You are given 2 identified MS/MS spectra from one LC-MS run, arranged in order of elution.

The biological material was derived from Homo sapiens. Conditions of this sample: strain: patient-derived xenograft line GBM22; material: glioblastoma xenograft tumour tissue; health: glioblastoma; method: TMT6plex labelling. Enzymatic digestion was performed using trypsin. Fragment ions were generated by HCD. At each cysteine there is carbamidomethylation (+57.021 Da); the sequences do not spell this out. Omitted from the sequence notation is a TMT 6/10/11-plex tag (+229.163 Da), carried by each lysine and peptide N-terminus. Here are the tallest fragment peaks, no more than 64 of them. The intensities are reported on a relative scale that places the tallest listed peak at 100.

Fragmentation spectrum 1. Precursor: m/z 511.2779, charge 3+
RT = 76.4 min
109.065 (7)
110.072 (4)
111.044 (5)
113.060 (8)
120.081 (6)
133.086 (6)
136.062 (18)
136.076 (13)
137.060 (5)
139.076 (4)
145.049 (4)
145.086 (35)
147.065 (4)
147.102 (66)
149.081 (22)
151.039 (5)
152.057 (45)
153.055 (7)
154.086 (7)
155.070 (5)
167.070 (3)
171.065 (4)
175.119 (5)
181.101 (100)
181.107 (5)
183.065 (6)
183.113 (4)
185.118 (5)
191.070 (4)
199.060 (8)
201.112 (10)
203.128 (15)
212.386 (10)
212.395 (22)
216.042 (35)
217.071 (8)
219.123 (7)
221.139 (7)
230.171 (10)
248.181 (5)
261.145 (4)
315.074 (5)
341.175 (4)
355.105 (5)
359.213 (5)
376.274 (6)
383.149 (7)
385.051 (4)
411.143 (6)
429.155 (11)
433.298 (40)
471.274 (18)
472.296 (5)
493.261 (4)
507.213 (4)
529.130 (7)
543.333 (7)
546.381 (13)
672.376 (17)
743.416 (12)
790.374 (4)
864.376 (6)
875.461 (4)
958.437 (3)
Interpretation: EIAEAY(+79.97)LGK, almost certain, 99%
Peak assignments:
109.065 (7) (none)
110.072 (4) (none)
111.044 (5) (none)
113.060 (8) (none)
120.081 (6) (none)
133.086 (6) (none)
136.062 (18) (none)
136.076 (13) (immonium Y)
137.060 (5) (none)
139.076 (4) (none)
145.049 (4) (none)
145.086 (35) (none)
147.065 (4) (none)
147.102 (66) (none)
149.081 (22) (none)
151.039 (5) (none)
152.057 (45) (none)
153.055 (7) (none)
154.086 (7) (none)
155.070 (5) (none)
167.070 (3) (none)
171.065 (4) (none)
175.119 (5) (none)
181.101 (100) (none)
181.107 (5) (none)
183.065 (6) (none)
183.113 (4) (none)
185.118 (5) (none)
191.070 (4) (none)
199.060 (8) (none)
201.112 (10) (none)
203.128 (15) (none)
212.386 (10) (none)
212.395 (22) (none)
216.042 (35) (immonium Y(ph))
217.071 (8) (none)
219.123 (7) (none)
221.139 (7) (none)
230.171 (10) (cleaved tag)
248.181 (5) (none)
261.145 (4) (none)
315.074 (5) (none)
341.175 (4) (none)
355.105 (5) (none)
359.213 (5) (b1)
376.274 (6) (y1)
383.149 (7) (none)
385.051 (4) (none)
411.143 (6) (none)
429.155 (11) (none)
433.298 (40) (y2)
471.274 (18) (none)
472.296 (5) (b2)
493.261 (4) (none)
507.213 (4) (none)
529.130 (7) (none)
543.333 (7) (b3)
546.381 (13) (y3)
672.376 (17) (b4)
743.416 (12) (b5)
790.374 (4) (none)
864.376 (6) (none)
875.461 (4) (none)
958.437 (3) (none)

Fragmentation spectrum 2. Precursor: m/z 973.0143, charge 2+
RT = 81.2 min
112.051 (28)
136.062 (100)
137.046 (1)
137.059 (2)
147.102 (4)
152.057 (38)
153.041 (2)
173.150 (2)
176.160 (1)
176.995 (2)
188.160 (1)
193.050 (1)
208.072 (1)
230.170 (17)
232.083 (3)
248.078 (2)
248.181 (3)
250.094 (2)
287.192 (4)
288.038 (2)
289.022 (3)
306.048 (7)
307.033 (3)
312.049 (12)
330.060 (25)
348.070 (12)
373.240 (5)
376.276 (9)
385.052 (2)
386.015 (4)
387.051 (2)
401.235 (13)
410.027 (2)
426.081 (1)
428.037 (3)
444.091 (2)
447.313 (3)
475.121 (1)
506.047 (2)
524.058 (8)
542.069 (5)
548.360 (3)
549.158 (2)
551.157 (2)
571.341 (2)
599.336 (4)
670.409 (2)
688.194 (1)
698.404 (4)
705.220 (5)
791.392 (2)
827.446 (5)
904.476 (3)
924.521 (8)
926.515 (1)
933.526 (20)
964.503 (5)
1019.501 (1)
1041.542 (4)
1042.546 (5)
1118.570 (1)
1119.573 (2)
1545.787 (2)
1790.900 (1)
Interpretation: GNPTVEVDLY(+79.97)TAK, almost certain, 99%
Peak assignments:
112.051 (28) (none)
136.062 (100) (none)
137.046 (1) (none)
137.059 (2) (none)
147.102 (4) (none)
152.057 (38) (none)
153.041 (2) (none)
173.150 (2) (none)
176.160 (1) (none)
176.995 (2) (none)
188.160 (1) (none)
193.050 (1) (none)
208.072 (1) (none)
230.170 (17) (cleaved tag)
232.083 (3) (none)
248.078 (2) (none)
248.181 (3) (none)
250.094 (2) (none)
287.192 (4) (b1)
288.038 (2) (none)
289.022 (3) (none)
306.048 (7) (none)
307.033 (3) (none)
312.049 (12) (none)
330.060 (25) (none)
348.070 (12) (none)
373.240 (5) (a2)
376.276 (9) (y1)
385.052 (2) (none)
386.015 (4) (none)
387.051 (2) (none)
401.235 (13) (b2)
410.027 (2) (none)
426.081 (1) (none)
428.037 (3) (none)
444.091 (2) (none)
447.313 (3) (y2)
475.121 (1) (none)
506.047 (2) (none)
524.058 (8) (none)
542.069 (5) (none)
548.360 (3) (y3)
549.158 (2) (none)
551.157 (2) (none)
571.341 (2) (a4)
599.336 (4) (b4)
670.409 (2) (a5)
688.194 (1) (none)
698.404 (4) (b5)
705.220 (5) (none)
791.392 (2) (y4)
827.446 (5) (b6)
904.476 (3) (y5)
924.521 (8) (none)
926.515 (1) (b7)
933.526 (20) (none)
964.503 (5) (p-17^2)
1019.501 (1) (y6)
1041.542 (4) (b8)
1042.546 (5) (b8 iso1)
1118.570 (1) (y7)
1119.573 (2) (y7 iso1)
1545.787 (2) (none)
1790.900 (1) (none)